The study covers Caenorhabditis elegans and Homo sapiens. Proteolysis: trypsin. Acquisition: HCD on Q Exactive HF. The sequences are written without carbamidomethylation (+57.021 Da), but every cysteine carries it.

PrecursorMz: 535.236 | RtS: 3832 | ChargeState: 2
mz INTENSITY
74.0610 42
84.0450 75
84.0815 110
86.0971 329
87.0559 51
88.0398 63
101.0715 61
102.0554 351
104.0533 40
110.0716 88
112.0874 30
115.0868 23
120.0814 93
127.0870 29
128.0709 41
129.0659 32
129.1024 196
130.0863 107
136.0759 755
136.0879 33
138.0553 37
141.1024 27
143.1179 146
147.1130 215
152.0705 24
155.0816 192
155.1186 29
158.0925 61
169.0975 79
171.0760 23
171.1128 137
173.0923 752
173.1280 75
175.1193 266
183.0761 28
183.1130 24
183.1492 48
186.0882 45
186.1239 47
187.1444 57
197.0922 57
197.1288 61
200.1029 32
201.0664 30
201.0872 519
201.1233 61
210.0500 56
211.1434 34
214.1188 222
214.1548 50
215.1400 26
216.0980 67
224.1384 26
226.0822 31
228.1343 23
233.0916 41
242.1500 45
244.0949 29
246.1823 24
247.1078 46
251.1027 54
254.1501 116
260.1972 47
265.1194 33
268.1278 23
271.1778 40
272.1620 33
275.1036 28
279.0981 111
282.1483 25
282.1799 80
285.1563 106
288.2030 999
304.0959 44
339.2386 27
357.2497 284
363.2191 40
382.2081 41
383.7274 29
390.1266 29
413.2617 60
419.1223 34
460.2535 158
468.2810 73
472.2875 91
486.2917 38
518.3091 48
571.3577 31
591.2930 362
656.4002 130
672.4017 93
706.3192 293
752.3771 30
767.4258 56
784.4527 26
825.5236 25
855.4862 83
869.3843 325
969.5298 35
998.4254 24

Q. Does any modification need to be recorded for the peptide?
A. Modifications to report: none.

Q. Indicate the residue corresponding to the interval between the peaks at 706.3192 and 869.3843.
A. The residue mass of tyrosine (Y) is 163.0633, which matches the gap of 163.0651.

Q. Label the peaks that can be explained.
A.
175.1193 y1+ +R
288.2030 y2+ +I
460.2535 y4+ +GD
591.2930 y5+ +M
706.3192 y6+ +D
869.3843 y7+ +Y
998.4254 y8+ +E
201.0872 b2+ +AE
158.0925 y1-NH3+
271.1778 y2-NH3+
183.0761 b2-H2O+
173.0923 a2+
251.1027 YD-CO internal
279.0981 YD internal
304.0959 DMG internal
419.1223 DMGD internal
84.0450 imm. E-H2O
86.0971 imm. L/I
88.0398 imm. D
102.0554 imm. E
104.0533 imm. M
112.0874 imm. R-NH3
136.0759 imm. Y

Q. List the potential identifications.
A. AEYDMGDIR (0.99)

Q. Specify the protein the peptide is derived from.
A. Annexin (nex-2, Q27512, Caenorhabditis elegans), residues 453 to 461.

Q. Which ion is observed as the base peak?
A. You are looking at y2+ at m/z 288.2030, which corresponds to the last 2 residues (IR), charge 1+.

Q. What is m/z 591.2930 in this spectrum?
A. The m/z 591.2930 peak is y5+, meaning the last 5 residues (MGDIR), charge 1+.